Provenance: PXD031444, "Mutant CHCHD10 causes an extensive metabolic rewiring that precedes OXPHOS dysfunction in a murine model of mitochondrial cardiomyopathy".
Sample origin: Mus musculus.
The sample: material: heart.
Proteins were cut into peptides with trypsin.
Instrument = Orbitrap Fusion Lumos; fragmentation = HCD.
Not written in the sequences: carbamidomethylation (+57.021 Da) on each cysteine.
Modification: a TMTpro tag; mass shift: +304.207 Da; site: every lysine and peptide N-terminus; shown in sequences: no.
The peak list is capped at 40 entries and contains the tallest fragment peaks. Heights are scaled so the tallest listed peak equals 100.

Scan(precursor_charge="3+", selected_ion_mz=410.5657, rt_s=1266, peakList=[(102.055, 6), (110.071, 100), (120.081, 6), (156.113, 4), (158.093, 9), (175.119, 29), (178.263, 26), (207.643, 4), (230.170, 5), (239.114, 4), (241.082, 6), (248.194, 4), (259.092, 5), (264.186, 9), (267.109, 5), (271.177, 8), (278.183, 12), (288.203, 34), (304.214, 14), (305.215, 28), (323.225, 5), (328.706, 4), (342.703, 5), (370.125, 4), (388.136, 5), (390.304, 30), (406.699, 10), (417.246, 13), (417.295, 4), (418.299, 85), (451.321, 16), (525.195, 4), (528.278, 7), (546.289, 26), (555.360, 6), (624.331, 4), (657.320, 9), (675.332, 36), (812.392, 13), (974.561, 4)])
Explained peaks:
175.119	y1
288.203	y2
417.246	y3
546.289	y4
675.332	y5
812.392	y6
406.699	y6 2+
418.299	b1
555.360	b2
278.183	b2 2+
342.703	b3 2+
158.093	y1-NH3
271.177	y2-NH3
528.278	y4-H2O
657.320	y5-H2O
390.304	a1
239.114	int HE-CO
241.082	int EE-H2O
259.092	int EE
267.109	int HE
370.125	int EEE-H2O
388.136	int EEE
525.195	int HEEE
102.055	immonium E
110.071	immonium H
305.215	tag ion
Best match: LHEEELR 65%; or IHEEEIR 35%
I/L variants: identical fragment masses.